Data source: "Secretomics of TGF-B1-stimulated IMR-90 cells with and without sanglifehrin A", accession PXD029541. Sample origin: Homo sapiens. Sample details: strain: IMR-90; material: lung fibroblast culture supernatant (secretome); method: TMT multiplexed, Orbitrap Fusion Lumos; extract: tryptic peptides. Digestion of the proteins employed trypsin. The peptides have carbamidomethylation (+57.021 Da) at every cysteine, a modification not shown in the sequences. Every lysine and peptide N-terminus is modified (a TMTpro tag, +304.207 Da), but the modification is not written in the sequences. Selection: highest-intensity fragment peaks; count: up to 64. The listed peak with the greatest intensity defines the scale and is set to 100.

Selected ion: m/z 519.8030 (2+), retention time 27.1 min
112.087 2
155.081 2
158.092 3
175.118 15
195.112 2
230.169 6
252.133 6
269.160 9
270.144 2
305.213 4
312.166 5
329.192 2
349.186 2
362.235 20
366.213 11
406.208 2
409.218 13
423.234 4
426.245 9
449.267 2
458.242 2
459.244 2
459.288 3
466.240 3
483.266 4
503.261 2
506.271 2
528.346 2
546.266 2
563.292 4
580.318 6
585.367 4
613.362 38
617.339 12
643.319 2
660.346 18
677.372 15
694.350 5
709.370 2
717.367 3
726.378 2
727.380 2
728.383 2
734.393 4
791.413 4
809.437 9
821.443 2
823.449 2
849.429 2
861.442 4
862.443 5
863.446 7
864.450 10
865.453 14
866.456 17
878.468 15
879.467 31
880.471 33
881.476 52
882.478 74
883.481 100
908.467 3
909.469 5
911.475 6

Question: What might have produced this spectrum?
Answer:
  GPPGPPGR: secure, 99%

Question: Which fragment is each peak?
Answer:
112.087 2 imm(R-NH3)
155.081 2 ?
158.092 3 y1-NH3
175.118 15 y1
195.112 2 ?
230.169 6 ?
252.133 6 int(PPG)
269.160 9 ?
270.144 2 ?
305.213 4 tag ion
312.166 5 y3-NH3
329.192 2 y3
349.186 2 int(PPGP)
362.235 20 b1
366.213 11 ?
406.208 2 int(PGPPG)
409.218 13 y4-NH3
423.234 4 ?
426.245 9 y4
449.267 2 ?
458.242 2 ?
459.244 2 ?
459.288 3 b2
466.240 3 y5-NH3
483.266 4 y5
503.261 2 int(PPGPPG)
506.271 2 ?
528.346 2 a3
546.266 2 ?
563.292 4 y6-NH3
580.318 6 y6
585.367 4 a4
613.362 38 b4
617.339 12 ?
643.319 2 ?
660.346 18 y7-NH3
677.372 15 y7
694.350 5 ?
709.370 2 ?
717.367 3 ?
726.378 2 ?
727.380 2 ?
728.383 2 ?
734.393 4 ?
791.413 4 ?
809.437 9 ?
821.443 2 ?
823.449 2 ?
849.429 2 ?
861.442 4 ?
862.443 5 ?
863.446 7 ?
864.450 10 ?
865.453 14 ?
866.456 17 ?
878.468 15 ?
879.467 31 ?
880.471 33 ?
881.476 52 ?
882.478 74 ?
883.481 100 ?
908.467 3 ?
909.469 5 ?
911.475 6 ?

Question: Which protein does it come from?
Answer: Collagen alpha-1(XII) chain (COL12A1, Q99715), residues 3021 to 3028 (shared; other genes: 5).

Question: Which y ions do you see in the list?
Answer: y1, y3, y4, y5, y6 and y7.